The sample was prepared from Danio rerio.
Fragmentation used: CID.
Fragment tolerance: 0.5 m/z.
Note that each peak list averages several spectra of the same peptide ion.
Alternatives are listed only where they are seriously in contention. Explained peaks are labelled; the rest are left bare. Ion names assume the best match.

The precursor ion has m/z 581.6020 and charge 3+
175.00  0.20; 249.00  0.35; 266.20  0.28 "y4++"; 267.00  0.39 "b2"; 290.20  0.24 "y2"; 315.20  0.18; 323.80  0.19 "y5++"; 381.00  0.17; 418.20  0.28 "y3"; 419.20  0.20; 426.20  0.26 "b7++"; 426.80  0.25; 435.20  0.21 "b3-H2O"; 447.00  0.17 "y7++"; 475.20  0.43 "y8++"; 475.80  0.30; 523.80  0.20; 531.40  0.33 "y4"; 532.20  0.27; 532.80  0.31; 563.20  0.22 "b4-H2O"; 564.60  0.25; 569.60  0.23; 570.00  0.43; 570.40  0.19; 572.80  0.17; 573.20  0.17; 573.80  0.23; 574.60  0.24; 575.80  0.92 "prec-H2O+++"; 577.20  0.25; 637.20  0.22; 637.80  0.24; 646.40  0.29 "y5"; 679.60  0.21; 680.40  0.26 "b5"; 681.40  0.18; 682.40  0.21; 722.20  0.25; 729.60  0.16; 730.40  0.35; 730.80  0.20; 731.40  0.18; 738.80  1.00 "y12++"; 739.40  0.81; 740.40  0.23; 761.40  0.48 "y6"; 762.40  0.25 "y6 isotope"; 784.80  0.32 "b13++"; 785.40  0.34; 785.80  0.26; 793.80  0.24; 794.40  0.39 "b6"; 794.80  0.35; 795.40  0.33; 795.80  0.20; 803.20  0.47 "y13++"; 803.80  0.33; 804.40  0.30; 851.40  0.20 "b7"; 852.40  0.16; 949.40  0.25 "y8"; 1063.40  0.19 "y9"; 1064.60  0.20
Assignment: HEWQVNGMDDIKDR
Probability correct: 0.99
Could also be: none found
Residues whose order the peaks leave open: W3-V5